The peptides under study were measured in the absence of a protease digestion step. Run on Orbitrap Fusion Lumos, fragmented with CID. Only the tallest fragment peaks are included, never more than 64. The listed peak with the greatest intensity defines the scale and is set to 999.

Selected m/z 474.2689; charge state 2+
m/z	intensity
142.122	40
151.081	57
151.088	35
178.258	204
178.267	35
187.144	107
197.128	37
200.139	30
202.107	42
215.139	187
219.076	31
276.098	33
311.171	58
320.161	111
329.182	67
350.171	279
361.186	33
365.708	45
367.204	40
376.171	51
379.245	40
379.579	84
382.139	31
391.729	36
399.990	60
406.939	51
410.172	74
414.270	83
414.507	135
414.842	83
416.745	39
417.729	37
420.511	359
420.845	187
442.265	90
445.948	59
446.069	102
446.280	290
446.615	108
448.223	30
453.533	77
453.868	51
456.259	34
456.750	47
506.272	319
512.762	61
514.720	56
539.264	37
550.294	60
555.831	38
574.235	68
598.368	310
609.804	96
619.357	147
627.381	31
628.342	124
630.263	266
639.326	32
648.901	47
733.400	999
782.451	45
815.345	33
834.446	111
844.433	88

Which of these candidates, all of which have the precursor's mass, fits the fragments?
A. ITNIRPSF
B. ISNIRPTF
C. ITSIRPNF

The answer is A.

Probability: 99%
Peak assignments:
y6: 733.400
y4: 506.272
b5: 598.368
y3: 350.171
b2: 215.139
y5: 619.357
y7: 834.446
a2: 187.144
b4: 442.265
a4: 414.270
b3: 329.182
b3-H2O: 311.171
b7: 782.451
y6^2: 367.204
y7^2: 417.729
b2-H2O: 197.128
b7^2: 391.729